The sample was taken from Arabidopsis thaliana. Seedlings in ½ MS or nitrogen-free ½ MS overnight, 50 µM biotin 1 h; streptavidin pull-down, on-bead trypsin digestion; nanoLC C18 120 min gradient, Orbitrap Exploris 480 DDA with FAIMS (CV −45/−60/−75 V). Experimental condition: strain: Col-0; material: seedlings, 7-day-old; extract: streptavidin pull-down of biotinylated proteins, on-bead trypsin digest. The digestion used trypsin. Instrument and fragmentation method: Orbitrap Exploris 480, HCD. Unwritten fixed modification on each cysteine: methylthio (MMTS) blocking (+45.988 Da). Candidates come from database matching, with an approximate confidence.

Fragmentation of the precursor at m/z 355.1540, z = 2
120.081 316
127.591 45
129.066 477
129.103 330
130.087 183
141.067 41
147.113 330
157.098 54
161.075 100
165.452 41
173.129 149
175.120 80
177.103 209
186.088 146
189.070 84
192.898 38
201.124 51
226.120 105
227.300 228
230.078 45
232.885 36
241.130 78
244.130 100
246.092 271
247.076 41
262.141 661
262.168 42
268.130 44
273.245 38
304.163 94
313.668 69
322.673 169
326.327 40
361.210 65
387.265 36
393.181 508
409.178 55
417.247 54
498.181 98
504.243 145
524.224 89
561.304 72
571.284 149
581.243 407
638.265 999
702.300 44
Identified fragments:
147.113 → y1 +K
262.141 → y2 +D
393.181 → y3 +M
524.224 → y4 +M
581.243 → y5 +G
638.265 → y6 +G
129.066 → b2 +AG
186.088 → b3 +G
129.103 → y1-H2O
130.087 → y1-NH3
244.130 → y2-H2O
161.075 → internal GM-CO
189.070 → internal GM
246.092 → internal GGM
247.076 → internal MD
Candidate: AGGMMDK
Estimated probability: 99%
Bonds covered: 6 of 6; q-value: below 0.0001; Measured neutral mass: 708.293 Da; Order taken from the database: none